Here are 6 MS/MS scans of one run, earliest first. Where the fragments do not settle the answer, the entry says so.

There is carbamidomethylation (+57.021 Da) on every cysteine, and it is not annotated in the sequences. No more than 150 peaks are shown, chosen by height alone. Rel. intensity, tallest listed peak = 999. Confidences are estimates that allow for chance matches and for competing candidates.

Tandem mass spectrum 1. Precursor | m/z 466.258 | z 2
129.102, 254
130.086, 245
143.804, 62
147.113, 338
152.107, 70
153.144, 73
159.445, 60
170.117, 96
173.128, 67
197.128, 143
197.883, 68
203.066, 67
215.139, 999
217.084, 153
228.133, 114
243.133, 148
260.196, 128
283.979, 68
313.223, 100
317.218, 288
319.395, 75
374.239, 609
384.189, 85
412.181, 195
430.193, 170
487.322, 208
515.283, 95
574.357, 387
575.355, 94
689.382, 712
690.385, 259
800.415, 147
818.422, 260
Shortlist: {"ITDDLQVK": "good, 85%"}
Elemental formula: C40H70N10O15
Backbone bonds with an ion: 5 of 7
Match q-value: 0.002
Peaks accounted for:
129.102: y1-H2O
130.086: y1-NH3
147.113: y1
197.128: b2-H2O
215.139: b2
228.133: internal QV
374.239: y3
487.322: y4
800.415: y7-H2O
818.422: y7

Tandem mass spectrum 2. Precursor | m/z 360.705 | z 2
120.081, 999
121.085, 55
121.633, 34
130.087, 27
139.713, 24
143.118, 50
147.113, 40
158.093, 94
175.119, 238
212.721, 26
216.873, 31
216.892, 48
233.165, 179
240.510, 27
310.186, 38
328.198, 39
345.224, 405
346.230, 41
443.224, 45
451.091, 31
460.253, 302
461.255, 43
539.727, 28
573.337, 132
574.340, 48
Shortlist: {"FGGVNVK": "speculative, 35%"}
Peaks accounted for:
120.081: imm(F)
121.085: imm(F)+i
130.087: y1-NH3
147.113: y1
573.337: y6
574.340: y6+i

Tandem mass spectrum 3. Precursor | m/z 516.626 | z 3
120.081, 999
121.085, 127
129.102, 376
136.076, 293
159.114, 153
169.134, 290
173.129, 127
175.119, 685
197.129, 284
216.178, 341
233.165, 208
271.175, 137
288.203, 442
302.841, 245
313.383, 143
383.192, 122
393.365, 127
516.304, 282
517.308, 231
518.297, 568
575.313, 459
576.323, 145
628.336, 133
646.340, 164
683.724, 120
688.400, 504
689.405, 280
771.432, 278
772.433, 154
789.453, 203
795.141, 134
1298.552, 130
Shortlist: {"DGLPNLSKHNALIR": "tentative, 45%"}
Peaks accounted for:
175.119: y1
271.175: y2-NH3
288.203: y2
383.192: b4
688.400: y12^2

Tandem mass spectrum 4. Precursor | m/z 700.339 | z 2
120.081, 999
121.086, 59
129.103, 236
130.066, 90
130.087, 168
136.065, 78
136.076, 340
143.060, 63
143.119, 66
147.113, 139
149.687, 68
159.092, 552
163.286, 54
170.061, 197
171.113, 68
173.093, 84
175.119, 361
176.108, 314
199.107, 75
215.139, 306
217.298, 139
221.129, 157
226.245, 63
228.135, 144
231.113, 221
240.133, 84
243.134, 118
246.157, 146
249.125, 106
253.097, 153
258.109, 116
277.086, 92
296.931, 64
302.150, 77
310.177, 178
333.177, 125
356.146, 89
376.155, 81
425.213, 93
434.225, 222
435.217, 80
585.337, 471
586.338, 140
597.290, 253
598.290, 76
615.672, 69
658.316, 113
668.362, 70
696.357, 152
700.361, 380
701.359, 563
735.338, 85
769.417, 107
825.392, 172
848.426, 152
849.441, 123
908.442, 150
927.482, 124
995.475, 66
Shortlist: not identified

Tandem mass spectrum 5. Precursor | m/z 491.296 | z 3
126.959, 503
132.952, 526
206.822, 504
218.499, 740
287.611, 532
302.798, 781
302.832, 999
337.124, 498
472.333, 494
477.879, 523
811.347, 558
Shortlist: unknown

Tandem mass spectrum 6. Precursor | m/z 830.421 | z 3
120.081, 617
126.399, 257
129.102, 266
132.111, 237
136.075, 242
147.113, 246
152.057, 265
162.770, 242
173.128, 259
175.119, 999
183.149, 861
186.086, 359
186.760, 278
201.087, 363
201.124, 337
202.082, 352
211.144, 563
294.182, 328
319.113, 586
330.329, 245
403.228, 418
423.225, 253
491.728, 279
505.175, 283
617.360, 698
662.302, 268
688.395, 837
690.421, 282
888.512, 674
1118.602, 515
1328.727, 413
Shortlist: not identified

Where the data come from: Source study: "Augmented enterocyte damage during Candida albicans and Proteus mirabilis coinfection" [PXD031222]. The study covers Candida albicans and Proteus mirabilis HI4320. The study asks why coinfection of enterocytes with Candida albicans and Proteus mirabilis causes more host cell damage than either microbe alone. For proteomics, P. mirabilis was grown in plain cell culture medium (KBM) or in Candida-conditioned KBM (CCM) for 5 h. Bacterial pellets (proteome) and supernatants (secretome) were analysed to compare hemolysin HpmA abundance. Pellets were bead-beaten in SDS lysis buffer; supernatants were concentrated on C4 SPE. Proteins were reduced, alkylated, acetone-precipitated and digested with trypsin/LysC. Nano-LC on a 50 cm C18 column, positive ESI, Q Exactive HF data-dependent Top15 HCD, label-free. Sample details: strain: HI4320; medium: KBM cell culture medium; treatment: none (unconditioned medium); time: 5 h. Peptides were produced with trypsin as the protease. What were the spectra measured on? Q Exactive HF.